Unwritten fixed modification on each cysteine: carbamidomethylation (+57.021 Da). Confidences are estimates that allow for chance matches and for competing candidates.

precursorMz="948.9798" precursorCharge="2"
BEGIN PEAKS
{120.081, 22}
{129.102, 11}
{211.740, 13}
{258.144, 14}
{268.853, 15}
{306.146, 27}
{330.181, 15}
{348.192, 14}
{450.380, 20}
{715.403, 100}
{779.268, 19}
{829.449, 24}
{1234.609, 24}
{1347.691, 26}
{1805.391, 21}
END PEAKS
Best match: ISFAMINQYNPELTQK
Estimated confidence: 90%
Precursor error: -0.0 ppm | Intensity explained: 76% | Backbone bonds with an ion: 5 of 15 | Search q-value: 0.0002 | Stretches of unproven order: I1-F3, A4-M5, N7-Y9, P11-K16
What each peak is: 715.40 = y6, 306.15 = int SFA, 1347.69 = y11, 829.45 = y7, 1234.61 = y10, 120.08 = imm(F), 330.18 = b3-18, 348.19 = b3, 258.14 = y2-17, 129.10 = y1-18

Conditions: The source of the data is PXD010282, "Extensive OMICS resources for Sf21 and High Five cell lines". Organisms in this study: Spodoptera frugiperda and Trichoplusia ni. The sample: strain: High Five; material: cells; extract: tryptic peptides, high pH reversed-phase prefractionated; method: MaxQuant Andromeda peak list, HCD FTMS. Proteins were proteolysed with trypsin. Where isotope peaks gave a fragment's charge, it was converted to its singly charged m/z.